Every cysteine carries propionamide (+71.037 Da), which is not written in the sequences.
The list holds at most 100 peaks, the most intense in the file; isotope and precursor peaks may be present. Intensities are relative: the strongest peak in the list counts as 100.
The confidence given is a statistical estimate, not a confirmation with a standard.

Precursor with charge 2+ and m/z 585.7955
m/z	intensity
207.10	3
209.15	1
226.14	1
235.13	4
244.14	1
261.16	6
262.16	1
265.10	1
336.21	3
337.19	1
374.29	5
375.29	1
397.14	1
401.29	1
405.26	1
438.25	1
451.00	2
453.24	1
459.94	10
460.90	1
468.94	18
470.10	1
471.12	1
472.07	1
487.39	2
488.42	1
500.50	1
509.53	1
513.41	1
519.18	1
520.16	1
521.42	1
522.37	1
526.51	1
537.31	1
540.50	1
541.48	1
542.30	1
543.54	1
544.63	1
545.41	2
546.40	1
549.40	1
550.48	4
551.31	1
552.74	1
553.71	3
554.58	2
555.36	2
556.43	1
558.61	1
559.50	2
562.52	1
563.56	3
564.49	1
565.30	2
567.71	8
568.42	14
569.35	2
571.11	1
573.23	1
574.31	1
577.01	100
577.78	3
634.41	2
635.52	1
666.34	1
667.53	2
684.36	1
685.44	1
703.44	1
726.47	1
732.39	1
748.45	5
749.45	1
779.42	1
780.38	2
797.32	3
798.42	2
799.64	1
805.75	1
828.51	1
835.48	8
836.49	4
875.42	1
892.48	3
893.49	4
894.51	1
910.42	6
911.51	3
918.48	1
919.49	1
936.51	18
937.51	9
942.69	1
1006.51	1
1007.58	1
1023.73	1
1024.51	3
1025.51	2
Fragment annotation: {"261.16": "y2 +NK", "374.29": "y3 +I", "487.39": "y4 +I", "748.45": "y6 +NM[Oxidation]", "835.48": "y7 +S", "936.51": "y8 +T", "468.94": "y8^2+", "550.48": "y9^2+ +Y", "235.13": "b2 +AY", "336.21": "b3 +T", "797.32": "b7", "910.42": "b8 +I", "1024.51": "b9 +N", "459.94": "y8-18^2+", "892.48": "b8-18", "893.49": "b8-17", "207.10": "a2", "577.01": "precursor-18^2+", "375.29": "y3 iso1", "488.42": "y4 iso1", "749.45": "y6 iso1", "798.42": "b7 iso1", "836.49": "y7 iso1", "894.51": "b8-17 iso1", "911.51": "b8 iso1", "937.51": "y8 iso1", "1025.51": "b9 iso1"}
Suggested sequence: AYTSNM[Oxidation]IINK 99%
PTMs: oxidation on M6
Molecular formula: C50H83N13O17S
Calculated mass: 1169.5751 Da
Precursor mass error: +1.2 ppm
Share of listed intensity explained: 71%
Backbone bonds with an ion: 8 of 9
Stretches of unproven order: N5-M6

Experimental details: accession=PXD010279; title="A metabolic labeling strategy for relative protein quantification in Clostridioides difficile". The origin of the sample is Clostridioides difficile 630. Sample conditions: strain: 630Δerm; material: cells; extract: cytosolic protein fraction; medium: brain heart infusion (BHI) complex medium; time: late exponential phase; internal standard: 15N-labelled cells grown on 15N-CDCM. enzyme=trypsin. The instrument in this experiment was LTQ Orbitrap Velos; ions were fragmented by CID. MS2 resolution: low (0.5 m/z tolerance).